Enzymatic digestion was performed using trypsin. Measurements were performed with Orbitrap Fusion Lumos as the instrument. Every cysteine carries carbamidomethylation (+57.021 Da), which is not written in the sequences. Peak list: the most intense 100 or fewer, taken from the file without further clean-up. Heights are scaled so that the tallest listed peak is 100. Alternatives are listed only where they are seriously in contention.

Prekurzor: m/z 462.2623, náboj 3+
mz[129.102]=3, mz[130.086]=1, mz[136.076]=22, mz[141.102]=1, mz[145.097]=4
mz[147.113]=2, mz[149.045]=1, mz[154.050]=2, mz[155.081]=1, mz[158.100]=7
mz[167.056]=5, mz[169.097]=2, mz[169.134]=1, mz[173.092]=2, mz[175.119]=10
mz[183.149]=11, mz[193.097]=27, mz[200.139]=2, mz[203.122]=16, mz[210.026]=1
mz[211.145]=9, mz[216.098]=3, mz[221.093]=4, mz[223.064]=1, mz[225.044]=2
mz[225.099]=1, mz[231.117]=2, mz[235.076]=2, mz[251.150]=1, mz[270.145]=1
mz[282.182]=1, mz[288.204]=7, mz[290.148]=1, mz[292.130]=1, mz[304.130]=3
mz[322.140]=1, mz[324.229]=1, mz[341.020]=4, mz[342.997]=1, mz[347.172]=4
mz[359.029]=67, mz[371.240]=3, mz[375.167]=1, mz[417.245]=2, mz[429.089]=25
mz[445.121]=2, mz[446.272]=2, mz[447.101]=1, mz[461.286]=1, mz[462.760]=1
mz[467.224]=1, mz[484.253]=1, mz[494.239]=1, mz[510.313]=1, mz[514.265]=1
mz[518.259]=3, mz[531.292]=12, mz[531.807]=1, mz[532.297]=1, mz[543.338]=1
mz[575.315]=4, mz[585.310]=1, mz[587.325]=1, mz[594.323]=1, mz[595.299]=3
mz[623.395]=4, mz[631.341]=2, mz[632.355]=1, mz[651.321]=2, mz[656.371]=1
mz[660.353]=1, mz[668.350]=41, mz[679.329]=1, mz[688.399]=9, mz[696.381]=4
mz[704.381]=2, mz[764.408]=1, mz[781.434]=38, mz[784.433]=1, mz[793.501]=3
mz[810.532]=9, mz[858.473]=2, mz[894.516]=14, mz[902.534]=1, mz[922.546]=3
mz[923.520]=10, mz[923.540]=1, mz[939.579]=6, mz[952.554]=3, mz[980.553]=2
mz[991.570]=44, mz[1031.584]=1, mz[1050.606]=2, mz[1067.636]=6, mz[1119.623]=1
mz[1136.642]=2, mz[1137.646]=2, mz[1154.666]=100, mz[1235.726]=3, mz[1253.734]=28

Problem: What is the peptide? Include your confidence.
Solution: MVSQEGILRPVR
Confidence: 99%

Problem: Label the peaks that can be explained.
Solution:
y10: 1154.666
y11: 1253.734
a2: 203.122
y1: 175.119
y7: 810.532
y8: 939.579
y9: 1067.636
y5-NH3: 623.395
y7-NH3: 793.501
y11-H2O: 1235.726
y8-NH3: 922.546
y3: 371.240
b2: 231.117
y9-NH3: 1050.606
y4-NH3: 510.313
Apparently also in the isolation window: GYTAPIIHNEIR, 3+, precursor 461.92. Ions: b2 221.093, y2 288.204, b3 322.140, y3 417.245, y4 531.292, y5 668.350, y6 781.434, y7 894.516, y8 991.570